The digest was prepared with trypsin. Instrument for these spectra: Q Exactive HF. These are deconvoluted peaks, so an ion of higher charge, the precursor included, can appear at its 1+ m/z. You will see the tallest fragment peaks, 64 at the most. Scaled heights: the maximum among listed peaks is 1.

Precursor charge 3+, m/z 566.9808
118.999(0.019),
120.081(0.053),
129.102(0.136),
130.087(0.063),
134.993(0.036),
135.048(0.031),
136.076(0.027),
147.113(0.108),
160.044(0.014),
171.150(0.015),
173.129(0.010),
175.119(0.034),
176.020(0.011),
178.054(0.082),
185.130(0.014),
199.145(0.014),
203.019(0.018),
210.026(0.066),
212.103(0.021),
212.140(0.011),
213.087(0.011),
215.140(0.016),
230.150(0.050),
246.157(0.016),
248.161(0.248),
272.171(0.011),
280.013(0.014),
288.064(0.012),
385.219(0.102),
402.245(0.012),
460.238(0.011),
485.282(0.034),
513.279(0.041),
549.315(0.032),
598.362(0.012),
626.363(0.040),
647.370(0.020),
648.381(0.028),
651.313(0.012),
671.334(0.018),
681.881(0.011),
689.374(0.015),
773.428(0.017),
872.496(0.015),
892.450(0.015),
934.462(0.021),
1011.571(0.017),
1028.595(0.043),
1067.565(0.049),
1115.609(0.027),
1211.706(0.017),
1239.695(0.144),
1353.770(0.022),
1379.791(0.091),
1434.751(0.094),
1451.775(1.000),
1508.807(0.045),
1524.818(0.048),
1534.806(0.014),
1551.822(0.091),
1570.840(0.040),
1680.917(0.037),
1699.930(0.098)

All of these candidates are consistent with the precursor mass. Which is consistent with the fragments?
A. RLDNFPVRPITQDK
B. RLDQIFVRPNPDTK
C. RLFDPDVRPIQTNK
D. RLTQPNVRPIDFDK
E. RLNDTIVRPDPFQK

B

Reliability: confident, 99%
Fragment ions: y1 +K = 147.11 | y2 +T = 248.16 | y4 +PD = 460.24 | y6 +PN = 671.33 | b3 +RLD = 385.22 | b4 +Q = 513.28 | b5 +I = 626.36 | b6 +F = 773.43 | b7 +V = 872.50 | b8 +R = 1028.60 | b10 +PN = 1239.70 | b12 +PD = 1451.78 | y1-H2O = 129.10 | y1-NH3 = 130.09 | y2-H2O = 230.15 | y13-H2O = 1524.82 | b8-NH3 = 1011.57 | b12-NH3 = 1434.75 | b13-H2O = 1534.81 | a4 = 485.28 | a10 = 1211.71 | internal PN = 212.10 | internal PD = 213.09 | immonium F = 120.08